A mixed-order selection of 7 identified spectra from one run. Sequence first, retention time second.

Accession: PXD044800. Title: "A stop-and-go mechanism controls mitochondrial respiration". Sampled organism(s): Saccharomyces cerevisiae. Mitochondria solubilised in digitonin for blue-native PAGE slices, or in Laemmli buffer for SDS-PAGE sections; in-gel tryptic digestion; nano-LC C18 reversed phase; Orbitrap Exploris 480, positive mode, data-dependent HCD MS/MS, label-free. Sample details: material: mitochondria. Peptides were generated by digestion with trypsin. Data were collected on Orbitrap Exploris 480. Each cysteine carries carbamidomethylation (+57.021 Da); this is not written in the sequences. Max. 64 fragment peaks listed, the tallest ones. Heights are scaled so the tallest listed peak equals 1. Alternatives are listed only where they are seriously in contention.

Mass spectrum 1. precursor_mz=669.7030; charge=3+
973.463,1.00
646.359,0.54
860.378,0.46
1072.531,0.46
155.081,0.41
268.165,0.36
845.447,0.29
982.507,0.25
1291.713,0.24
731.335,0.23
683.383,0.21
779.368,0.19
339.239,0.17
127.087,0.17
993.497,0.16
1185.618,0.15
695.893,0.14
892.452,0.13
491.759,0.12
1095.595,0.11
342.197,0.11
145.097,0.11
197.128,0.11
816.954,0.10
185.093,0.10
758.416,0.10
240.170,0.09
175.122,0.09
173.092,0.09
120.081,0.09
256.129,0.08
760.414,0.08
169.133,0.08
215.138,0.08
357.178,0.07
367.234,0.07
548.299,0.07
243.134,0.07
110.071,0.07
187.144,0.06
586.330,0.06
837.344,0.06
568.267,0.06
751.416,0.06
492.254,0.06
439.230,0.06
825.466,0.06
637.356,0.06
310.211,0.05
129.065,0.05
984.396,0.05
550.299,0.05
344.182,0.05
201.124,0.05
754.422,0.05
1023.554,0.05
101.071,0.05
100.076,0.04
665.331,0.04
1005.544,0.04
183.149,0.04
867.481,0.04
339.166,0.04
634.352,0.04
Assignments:
175.122: y1 +R
758.416: y7
845.447: y8 +S
982.507: y9 +H
491.759: y9++
1095.595: y10 +L
548.299: y10++
1291.713: y12 +PV
646.359: y12++
695.893: y13++ +V
760.414: y14++ +E
816.954: y15++ +L
867.481: y16++ +T
173.092: b2 +AT
683.383: y6-H2O
342.197: y6-H2O++
637.356: y12-H2O++
751.416: y14-H2O++
155.081: b2-H2O
256.129: b3-H2O
357.178: b4-H2O
145.097: a2
310.211: internal PVL
344.182: internal TLE
101.071: Q immonium
110.071: H immonium
Suggested sequence: ATTTLEVPVLHSGQEVGIR
Confidence: 0.99
Retention time: 102.6 min

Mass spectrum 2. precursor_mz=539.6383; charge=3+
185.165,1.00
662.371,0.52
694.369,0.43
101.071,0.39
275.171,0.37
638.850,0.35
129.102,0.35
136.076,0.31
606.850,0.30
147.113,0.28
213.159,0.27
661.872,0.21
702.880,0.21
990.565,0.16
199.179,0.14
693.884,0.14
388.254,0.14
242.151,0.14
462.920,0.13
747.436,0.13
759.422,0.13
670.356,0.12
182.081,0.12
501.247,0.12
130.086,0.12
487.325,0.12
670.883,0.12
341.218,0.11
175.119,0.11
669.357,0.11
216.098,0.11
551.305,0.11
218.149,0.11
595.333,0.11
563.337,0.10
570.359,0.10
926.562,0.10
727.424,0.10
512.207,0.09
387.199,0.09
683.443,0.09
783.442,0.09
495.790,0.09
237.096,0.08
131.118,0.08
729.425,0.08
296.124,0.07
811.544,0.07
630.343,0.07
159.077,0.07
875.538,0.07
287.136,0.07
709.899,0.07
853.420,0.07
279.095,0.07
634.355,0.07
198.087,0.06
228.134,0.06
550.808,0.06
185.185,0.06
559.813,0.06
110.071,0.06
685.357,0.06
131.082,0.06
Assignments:
147.113: y1 +K
218.149: y2 +A
275.171: y3 +G
388.254: y4 +I
487.325: y5 +V
634.355: y6 +M(ox)
747.436: y7 +L
875.538: y8 +K
990.565: y9 +D
495.790: y9++
559.813: y10++ +Q
595.333: y11++ +A
638.850: y12++ +S
702.880: y13++ +Q
759.422: y14++ +L
213.159: b2 +VL
341.218: b3 +Q
129.102: y1-H2O
130.086: y1-NH3
570.359: y6-CH4SO
683.443: y7-CH4SO
811.544: y8-CH4SO
926.562: y9-CH4SO
550.808: y10-H2O++
551.305: y10-NH3++
563.337: y11-CH4SO++
606.850: y12-CH4SO++
630.343: y12-NH3++
670.883: y13-CH4SO++
694.369: y13-NH3++
727.424: y14-CH4SO++
185.165: a2
131.082: internal SA-CO
159.077: internal SA
198.087: internal QS-H2O
216.098: internal QS
242.151: internal LQ
287.136: internal QSA
101.071: Q immonium
Suggested sequence: VLQSAQDKLM(ox)VIGAK
Confidence: 0.99
Retention time: 75.9 min

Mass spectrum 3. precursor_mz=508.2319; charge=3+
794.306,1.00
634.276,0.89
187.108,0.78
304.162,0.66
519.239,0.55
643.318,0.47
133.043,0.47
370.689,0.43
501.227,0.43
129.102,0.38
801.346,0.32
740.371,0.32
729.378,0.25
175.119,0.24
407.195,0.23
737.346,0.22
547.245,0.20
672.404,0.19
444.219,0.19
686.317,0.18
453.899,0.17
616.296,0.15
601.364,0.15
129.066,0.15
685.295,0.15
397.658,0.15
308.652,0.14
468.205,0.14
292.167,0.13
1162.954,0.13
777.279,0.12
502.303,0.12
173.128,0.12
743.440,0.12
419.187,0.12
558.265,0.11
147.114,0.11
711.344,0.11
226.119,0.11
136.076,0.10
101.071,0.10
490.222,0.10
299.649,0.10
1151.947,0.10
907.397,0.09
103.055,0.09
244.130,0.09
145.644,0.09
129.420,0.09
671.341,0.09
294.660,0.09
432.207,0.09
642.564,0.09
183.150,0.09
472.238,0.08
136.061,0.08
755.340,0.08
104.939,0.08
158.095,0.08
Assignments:
175.119: y1 +R
304.162: y2 +E
419.187: y3 +D
547.245: y4 +Q
634.276: y5 +S
794.306: y6 +C
397.658: y6++
907.397: y7 +L
244.130: b2 +DK
432.207: b4 +ST
519.239: b5 +S
616.296: b6 +P
308.652: b6++
729.378: b7 +L
158.095: y1-NH3
777.279: y6-NH3
226.119: b2-H2O
501.227: b5-H2O
299.649: b6-H2O++
101.071: Q immonium
133.043: C(cam) immonium
Suggested sequence: DKSTSPLCSQDER
Confidence: 0.99
Retention time: 41.9 min

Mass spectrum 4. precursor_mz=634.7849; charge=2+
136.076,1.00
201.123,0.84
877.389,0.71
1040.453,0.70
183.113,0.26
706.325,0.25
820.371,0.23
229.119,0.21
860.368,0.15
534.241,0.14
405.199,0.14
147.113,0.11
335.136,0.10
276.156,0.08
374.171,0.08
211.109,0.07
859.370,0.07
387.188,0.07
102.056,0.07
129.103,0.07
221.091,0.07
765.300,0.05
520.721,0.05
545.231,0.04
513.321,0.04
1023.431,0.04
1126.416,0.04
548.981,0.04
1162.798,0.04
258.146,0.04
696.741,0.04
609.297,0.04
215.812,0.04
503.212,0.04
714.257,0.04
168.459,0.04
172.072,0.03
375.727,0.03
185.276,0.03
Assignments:
147.113: y1 +K
276.156: y2 +E
405.199: y3 +E
534.241: y4 +E
706.325: y6 +AT
820.371: y7 +N
877.389: y8 +G
1040.453: y9 +Y
229.119: b2 +EV
129.103: y1-H2O
258.146: y2-H2O
387.188: y3-H2O
860.368: y8-NH3
1023.431: y9-NH3
211.109: b2-H2O
374.171: b3-H2O
545.231: b5-H2O
102.056: a1
201.123: a2
172.072: internal GN
221.091: internal YG
335.136: internal YGN
136.076: Y immonium
Suggested sequence: EVYGNATEEEK
Confidence: 0.99
Retention time: 40.8 min

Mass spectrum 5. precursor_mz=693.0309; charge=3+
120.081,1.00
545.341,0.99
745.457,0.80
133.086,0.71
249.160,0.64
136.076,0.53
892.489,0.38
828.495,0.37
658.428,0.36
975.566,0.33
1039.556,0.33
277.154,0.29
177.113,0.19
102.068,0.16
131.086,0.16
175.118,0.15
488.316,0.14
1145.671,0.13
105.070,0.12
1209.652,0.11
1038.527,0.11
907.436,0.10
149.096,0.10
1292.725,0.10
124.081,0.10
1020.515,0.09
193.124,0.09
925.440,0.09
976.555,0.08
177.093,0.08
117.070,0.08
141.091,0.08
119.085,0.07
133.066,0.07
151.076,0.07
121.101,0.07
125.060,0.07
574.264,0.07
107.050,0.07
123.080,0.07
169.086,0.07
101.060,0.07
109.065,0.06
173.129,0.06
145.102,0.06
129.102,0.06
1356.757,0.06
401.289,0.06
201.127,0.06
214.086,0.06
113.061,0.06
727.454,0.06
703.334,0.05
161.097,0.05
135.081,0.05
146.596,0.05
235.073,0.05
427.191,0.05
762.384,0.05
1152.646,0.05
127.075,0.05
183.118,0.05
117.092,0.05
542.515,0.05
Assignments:
175.118: y1 +R
401.289: y3 +II
488.316: y4 +S
545.341: y5 +G
658.428: y6 +I
745.457: y7 +S
892.489: y8 +M(ox)
1039.556: y9 +F
1152.646: y10 +L
1209.652: y11 +G
277.154: b2 +YI
925.440: b10
1038.527: b11 +L
727.454: y7-H2O
828.495: y8-CH4SO
975.566: y9-CH4SO
1145.671: y11-CH4SO
703.334: b8-H2O
907.436: b10-H2O
1020.515: b11-H2O
249.160: a2
235.073: internal M(ox)S
120.081: F immonium
136.076: Y immonium
Suggested sequence: YIAGSAGTFGLFM(ox)SIGSIIR
Confidence: 0.99
Retention time: 148.5 min

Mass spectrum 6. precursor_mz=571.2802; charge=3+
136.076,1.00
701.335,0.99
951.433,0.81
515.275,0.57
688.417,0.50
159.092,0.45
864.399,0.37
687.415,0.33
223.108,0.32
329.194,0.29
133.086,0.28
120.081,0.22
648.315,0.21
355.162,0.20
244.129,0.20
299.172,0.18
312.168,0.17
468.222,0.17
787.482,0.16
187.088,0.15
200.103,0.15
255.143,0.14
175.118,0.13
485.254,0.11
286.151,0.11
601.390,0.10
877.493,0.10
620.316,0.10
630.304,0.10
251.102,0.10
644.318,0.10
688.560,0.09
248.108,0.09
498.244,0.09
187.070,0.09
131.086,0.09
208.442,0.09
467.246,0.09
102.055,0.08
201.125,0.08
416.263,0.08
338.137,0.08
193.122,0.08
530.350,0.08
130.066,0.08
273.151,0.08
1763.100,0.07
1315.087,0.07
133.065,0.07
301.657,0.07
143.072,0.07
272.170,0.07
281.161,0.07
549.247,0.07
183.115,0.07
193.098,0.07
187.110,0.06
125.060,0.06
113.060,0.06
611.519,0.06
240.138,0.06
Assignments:
175.118: y1 +R
272.170: y2 +P
329.194: y3 +G
515.275: y4 +W
644.318: y5 +E
701.335: y6 +G
864.399: y7 +Y
951.433: y8 +S
200.103: b2 +QA
299.172: b3 +V
485.254: b4 +W
648.315: b5 +Y
255.143: y2-NH3
312.168: y3-NH3
498.244: y4-NH3
281.161: b3-H2O
467.246: b4-H2O
468.222: b4-NH3
630.304: b5-H2O
620.316: a5
187.070: internal GE
201.125: internal IS
223.108: internal SY-CO
251.102: internal SY
102.055: E immonium
136.076: Y immonium
159.092: W immonium
Suggested sequence: QAVWYISYGEWGPR
Confidence: 0.99
Retention time: 132.1 min

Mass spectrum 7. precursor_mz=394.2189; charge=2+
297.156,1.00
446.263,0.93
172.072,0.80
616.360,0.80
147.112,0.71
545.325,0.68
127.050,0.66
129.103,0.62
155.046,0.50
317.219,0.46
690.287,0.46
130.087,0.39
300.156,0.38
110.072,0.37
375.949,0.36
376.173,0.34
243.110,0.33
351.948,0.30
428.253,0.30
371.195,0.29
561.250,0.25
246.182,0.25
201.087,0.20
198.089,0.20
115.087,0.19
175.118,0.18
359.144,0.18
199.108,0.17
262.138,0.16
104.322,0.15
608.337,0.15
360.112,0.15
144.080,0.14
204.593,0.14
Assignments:
147.112: y1 +K
246.182: y2 +V
317.219: y3 +A
446.263: y4 +E
545.325: y5 +V
616.360: y6 +A
172.072: b2 +GN
243.110: b3 +A
129.103: y1-H2O
130.087: y1-NH3
428.253: y4-H2O
155.046: b2-NH3
201.087: internal EA
300.156: internal AVE
371.195: internal AVEA
Suggested sequence: GNAVEAVK
Confidence: 0.99
Retention time: 29.1 min